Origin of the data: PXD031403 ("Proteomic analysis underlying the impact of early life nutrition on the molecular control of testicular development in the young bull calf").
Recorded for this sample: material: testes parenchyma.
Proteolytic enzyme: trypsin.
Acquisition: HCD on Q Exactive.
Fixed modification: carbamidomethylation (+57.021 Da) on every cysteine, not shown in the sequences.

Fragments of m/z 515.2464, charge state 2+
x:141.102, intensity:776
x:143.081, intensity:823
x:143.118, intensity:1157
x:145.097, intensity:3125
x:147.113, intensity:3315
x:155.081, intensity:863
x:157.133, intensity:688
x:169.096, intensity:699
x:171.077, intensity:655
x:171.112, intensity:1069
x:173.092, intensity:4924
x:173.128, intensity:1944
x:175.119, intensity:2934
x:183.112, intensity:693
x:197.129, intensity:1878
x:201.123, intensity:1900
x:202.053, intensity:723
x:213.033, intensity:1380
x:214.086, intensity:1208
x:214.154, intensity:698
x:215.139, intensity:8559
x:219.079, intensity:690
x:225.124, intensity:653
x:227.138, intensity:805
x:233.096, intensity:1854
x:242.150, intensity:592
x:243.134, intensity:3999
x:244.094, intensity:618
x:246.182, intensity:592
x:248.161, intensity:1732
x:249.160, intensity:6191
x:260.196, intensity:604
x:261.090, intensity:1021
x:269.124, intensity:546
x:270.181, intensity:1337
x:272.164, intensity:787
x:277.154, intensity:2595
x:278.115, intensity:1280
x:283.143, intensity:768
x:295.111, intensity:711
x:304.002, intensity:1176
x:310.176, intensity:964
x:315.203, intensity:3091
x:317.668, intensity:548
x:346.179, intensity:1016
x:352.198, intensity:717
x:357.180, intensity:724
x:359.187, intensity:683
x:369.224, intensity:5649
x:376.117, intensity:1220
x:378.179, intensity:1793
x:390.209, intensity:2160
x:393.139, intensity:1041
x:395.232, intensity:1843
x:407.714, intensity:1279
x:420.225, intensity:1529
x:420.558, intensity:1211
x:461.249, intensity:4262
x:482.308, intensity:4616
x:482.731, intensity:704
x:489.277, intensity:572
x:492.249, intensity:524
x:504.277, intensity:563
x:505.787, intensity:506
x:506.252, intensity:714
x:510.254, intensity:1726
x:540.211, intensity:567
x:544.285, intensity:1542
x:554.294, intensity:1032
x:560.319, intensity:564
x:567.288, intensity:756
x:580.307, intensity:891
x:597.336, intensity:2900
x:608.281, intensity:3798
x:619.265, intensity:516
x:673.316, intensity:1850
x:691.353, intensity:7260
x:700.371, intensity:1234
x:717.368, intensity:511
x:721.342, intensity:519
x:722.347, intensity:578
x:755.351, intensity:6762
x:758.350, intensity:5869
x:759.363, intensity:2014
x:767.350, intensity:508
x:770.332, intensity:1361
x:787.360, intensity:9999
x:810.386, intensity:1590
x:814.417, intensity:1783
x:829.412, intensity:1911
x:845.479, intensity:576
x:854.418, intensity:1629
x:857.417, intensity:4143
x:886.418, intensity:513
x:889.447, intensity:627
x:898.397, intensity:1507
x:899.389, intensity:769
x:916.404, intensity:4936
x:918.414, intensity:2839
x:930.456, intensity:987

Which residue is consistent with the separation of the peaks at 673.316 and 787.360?
It works out to 114.044, which fits asparagine (N) (residue mass 114.043).

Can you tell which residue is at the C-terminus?
K, lysine.

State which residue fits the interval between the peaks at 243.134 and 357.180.
The gap amounts to 114.046; the matching residue is asparagine (N) at residue mass 114.043.

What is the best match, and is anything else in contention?
LENYDFTK
Confidence: very strong

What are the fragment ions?
mz,ion
147.11,y1
215.14,a2
225.12,b2-H2O
243.13,b2
248.16,y2
357.18,b3
393.14,internal NYD
395.23,y3
492.25,y4-H2O
506.25,precursor-H2O++
510.25,y4
540.21,internal NYDF
673.32,y5
770.33,y6-NH3
787.36,y6
898.40,y7-H2O
899.39,y7-NH3
916.40,y7

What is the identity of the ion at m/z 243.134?
The m/z 243.134 peak is b2, meaning the first 2 residues (LE), charge 1+.

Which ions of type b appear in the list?
b2 and b3.

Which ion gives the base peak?
Peak m/z 787.360 -> y6: the last 6 residues (NYDFTK), charge 1+.